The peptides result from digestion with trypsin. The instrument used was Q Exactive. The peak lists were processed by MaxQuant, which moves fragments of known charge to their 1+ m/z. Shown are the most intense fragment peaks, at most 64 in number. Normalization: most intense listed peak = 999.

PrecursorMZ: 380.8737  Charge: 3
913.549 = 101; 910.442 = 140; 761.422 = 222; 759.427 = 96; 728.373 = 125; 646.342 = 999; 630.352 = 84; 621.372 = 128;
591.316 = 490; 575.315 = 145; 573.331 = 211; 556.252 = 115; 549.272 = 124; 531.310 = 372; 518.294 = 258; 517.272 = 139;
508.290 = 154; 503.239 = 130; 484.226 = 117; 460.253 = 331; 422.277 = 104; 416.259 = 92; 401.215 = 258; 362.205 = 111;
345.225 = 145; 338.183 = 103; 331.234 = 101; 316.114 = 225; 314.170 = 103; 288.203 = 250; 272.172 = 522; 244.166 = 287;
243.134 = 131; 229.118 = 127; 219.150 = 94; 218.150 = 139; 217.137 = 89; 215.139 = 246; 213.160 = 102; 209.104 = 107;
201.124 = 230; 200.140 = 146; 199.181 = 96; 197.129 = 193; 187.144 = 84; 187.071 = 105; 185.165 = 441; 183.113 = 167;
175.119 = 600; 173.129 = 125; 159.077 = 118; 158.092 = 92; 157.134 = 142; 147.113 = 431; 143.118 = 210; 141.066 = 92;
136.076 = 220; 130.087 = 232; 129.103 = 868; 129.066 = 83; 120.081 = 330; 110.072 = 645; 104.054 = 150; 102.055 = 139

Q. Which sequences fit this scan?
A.
1. VLEAHPSYPK [99%]

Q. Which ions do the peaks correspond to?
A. 147.113 y1 | 244.166 y2 | 591.316 y5 | 728.373 y6 | 213.160 b2 | 129.103 y1-H2O | 130.087 y1-NH3 | 910.442 y8-H2O | 185.165 a2 | 314.170 internal LEA | 102.055 immonium E | 110.072 immonium H | 136.076 immonium Y